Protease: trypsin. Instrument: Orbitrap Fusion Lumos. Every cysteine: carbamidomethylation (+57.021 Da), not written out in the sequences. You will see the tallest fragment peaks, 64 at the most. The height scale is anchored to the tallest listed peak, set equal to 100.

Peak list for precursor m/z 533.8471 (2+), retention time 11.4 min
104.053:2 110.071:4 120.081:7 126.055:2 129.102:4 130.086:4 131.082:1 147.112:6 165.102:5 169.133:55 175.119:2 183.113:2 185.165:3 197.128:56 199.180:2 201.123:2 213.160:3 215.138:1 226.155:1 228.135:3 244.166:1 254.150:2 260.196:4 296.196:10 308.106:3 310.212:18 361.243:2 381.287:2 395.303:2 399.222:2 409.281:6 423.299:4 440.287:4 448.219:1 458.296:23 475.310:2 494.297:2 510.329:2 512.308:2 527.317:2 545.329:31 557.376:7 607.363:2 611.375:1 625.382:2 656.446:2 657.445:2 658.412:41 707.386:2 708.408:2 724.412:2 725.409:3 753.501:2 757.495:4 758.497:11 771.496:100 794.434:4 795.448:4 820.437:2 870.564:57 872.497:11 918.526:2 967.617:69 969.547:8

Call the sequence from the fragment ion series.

The neutral mass is 1065.680 Da for the 2+ precursor at m/z 533.8471.

Starting from water plus a proton (19.018), the y series reads from the C-terminus:
y1 147.112: +128.094 = K
y2 260.196: +113.084 = L/I
y3 361.243: +101.047 = T
y4 458.296: +97.053 = P
y5 545.329: +87.033 = S
y6 658.412: +113.083 = L/I
y7 771.496: +113.084 = L/I
y8 870.564: +99.068 = V
y9 967.617: +97.053 = P
Taking the last y ion from MH+ leaves 99.07 = V

b ladder, read from the N-terminal end, beginning with a proton (1.007):
b2 197.128: +196.121 = a gap (could be P + V, in either order)
b3 296.196: +99.068 = V
b4 409.281: +113.085 = L/I

The peptide that matches is VPVLISPTLK, with a calculated mass of 1065.680 Da. The masses do not tell L from I, so that choice is not read from the ladders.

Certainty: 99%
Peak assignments:
771.496  y7
967.617  y9
870.564  y8
197.128  b2
169.133  a2
658.412  y6
545.329  y5
458.296  y4
310.212  internal PVL
296.196  b3
147.112  y1
409.281  b4
440.287  y4-H2O
129.102  y1-H2O
260.196  y2
130.086  y1-NH3
185.165  internal VL-CO
213.160  internal VL
381.287  a4
201.123  internal IS
510.329  internal PVLIS
527.317  y5-H2O
183.113  internal IS-H2O
399.222  internal ISPT
361.243  y3
475.310  y9-H2O(2+)
215.138  internal TL